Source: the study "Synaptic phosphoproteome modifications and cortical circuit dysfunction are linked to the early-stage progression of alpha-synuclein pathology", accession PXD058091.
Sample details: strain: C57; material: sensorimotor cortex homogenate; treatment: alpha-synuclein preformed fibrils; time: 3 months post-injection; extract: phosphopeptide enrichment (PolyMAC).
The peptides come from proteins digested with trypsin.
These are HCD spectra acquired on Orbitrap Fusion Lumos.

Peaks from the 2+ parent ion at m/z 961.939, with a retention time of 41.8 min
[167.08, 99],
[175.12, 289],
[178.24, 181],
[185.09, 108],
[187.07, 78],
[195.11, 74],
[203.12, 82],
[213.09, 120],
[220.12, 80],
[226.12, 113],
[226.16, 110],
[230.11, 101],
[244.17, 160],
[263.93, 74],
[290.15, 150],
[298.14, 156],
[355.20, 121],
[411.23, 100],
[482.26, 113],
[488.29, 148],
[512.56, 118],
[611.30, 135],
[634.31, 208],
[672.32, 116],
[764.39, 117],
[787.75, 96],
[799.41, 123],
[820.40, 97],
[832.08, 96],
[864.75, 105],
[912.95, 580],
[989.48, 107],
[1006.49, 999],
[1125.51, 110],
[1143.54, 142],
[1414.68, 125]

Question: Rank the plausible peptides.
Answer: S[Phospho]LDIAEAHPQFSKEDR [very high, 99%]

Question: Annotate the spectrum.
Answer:
175.12: y1+
226.12: internal PQ
290.15: y2+
298.14: b3-H3PO4+
411.23: b4-H3PO4+
482.26: b5-H3PO4+
611.30: b6-H3PO4+
634.31: y5+
672.32: y11++
764.39: y13++
912.95: p-H3PO4++
989.48: y8-NH3+
1006.49: y8+
1143.54: y9+
1414.68: y12+

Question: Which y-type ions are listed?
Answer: y1, y2, y5, y8, y9, y11, y12 and y13.